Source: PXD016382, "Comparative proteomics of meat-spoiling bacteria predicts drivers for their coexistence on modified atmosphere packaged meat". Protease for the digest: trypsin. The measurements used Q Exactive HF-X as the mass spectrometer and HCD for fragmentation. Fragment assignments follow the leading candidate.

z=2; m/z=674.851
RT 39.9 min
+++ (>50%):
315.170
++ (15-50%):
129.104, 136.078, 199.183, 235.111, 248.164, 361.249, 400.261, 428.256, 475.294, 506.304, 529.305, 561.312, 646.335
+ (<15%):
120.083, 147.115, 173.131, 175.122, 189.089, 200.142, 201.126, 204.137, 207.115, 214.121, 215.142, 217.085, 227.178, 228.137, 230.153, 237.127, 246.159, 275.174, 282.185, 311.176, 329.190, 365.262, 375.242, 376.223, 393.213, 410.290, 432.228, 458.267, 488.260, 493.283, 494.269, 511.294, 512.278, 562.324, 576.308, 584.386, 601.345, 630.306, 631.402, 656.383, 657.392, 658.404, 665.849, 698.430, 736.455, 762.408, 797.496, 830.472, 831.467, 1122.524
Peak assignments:
147.12  y1 +K
275.17  y2 +Q
376.22  y3 +T
576.31  y5 +AE
762.41  y7 +SV
1122.52  y10 +N(deam)NM
227.18  b2 +IL
129.10  y1-H2O
329.19  y6-H2O^2+
199.18  a2
665.85  prec-H2O^2+
Top candidate: ILN(deam)NMSVAETQK
Probability: 60%
Other possibilities: ILNN(deam)MSVAETQK [25%]
The peaks do not settle the modification site.
Protein: Toxic anion resistance protein (RAK27_13155, A0AAW9JS43)